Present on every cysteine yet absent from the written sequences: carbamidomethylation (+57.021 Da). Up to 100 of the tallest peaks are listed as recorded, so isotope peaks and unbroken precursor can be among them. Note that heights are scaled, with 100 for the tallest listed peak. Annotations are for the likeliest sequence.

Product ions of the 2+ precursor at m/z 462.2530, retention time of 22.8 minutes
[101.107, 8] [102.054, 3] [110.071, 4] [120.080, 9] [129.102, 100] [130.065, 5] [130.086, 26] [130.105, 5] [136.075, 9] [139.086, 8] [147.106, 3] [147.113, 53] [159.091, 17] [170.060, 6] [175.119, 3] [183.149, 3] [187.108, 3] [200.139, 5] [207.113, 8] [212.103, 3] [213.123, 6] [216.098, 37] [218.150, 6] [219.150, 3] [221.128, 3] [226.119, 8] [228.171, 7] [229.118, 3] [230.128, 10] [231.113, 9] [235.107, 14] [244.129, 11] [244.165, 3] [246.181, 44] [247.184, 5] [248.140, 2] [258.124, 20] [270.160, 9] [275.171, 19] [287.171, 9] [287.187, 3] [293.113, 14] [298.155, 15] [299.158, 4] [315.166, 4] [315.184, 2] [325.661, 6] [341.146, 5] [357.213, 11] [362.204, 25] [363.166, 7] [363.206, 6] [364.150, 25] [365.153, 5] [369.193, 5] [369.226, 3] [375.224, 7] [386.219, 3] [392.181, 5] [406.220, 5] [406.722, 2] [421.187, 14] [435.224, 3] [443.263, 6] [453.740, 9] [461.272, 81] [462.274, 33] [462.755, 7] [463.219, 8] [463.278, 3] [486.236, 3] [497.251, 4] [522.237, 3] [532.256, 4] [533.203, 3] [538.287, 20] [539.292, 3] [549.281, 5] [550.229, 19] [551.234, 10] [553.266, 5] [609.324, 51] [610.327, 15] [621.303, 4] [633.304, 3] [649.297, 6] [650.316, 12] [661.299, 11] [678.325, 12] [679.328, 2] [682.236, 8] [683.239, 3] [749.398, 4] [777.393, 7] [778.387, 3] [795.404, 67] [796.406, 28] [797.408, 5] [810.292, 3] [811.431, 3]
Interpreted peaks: 147.11 [y1]; 246.18 [y2]; 375.22 [y3]; 538.29 [y4]; 609.32 [y5]; 795.40 [y6]; 315.18 [b2]; 386.22 [b3]; 549.28 [b4]; 678.33 [b5]; 777.39 [b6]; 129.10 [y1-H2O]; 130.09 [y1-NH3]; 228.17 [y2-H2O]; 357.21 [y3-H2O]; 298.16 [b2-NH3]; 369.19 [b3-NH3]; 532.26 [b4-NH3]; 661.30 [b5-NH3]; 101.11 [a1]; 287.19 [a2]; 749.40 [a6]; 453.74 [p-NH3²⁺]; 207.11 [AY-CO internal]; 229.12 [EV internal]; 230.13 [WA-CO internal]; 235.11 [AY internal]; 258.12 [WA internal]; 293.11 [YE internal]; 364.15 [AYE internal]; 392.18 [YEV internal]; 421.19 [WAY internal]; 463.22 [AYEV internal]; 550.23 [WAYE internal]; 102.05 [imm. E]; 136.08 [imm. Y]; 159.09 [imm. W]; 130.11 [y1-H2O 13C]; 247.18 [y2 13C]; 299.16 [b2-NH3 13C]; 365.15 [AYE internal 13C]; 539.29 [y4 13C]; 551.23 [WAYE internal 13C]; 610.33 [y5 13C]; 679.33 [b5 13C]; 796.41 [y6 13C]; 797.41 [y6 13C2]
What it could be:
- KWAYEVK, 0.99
Error: +0.2 ppm | Explained intensity: 63% | Source protein: ornithine aminotransferase (Fjoh_4657, A5FAX1) | Location: 127-133 | Taxon: Flavobacterium johnsoniae | Precursor neutral mass: 922.491 Da | Residues whose order the peaks leave open: none

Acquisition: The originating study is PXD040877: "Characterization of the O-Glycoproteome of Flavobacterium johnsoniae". The sample derives from Flavobacterium johnsoniae UW101. Experimental condition: strain: UW101; extract: SDS-PAGE gel bands, trypsin digest. Digested with trypsin. These spectra were measured on Orbitrap Fusion Lumos.